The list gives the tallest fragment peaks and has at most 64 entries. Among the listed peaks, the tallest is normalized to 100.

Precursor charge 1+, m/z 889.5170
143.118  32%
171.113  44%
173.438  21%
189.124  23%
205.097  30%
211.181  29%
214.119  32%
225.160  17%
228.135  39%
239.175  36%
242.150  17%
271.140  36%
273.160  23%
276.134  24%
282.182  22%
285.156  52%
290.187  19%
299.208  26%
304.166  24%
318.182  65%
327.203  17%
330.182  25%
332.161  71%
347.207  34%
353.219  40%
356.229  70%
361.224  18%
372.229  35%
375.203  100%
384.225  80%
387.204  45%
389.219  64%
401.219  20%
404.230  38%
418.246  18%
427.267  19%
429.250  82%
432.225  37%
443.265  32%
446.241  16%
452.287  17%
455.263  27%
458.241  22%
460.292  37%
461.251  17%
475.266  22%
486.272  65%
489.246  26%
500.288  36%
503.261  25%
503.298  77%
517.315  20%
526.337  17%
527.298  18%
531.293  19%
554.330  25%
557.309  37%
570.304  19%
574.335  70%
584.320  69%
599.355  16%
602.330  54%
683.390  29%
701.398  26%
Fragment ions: 189.124 (y2+), 171.113 (b2+), 318.182 (b3+), 375.203 (b4+), 602.330 (b7+), 701.398 (b8+), 327.203 (y4-H2O+), 527.298 (b6-H2O+), 584.320 (b7-H2O+), 683.390 (b8-H2O+), 143.118 (a2+), 290.187 (a3+), 347.207 (a4+), 574.335 (a7+), 214.119 (int(GGV)), 228.135 (int(GLG)), 271.140 (int(GGVG)), 285.156 (int(GLGG)), 304.166 (int(VFG))
Proposed peptide: AVFGLGGVGL
ID confidence: 45%
Lower-ranked matches: GVAFGLGVLG 25%; FGLGGVGLAV 25%
Observed mass: 888.510 Da

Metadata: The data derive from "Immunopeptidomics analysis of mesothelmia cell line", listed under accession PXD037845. This one is from Homo sapiens. A protease was not used on the sample before the peptides were measured. Acquired on Orbitrap Fusion.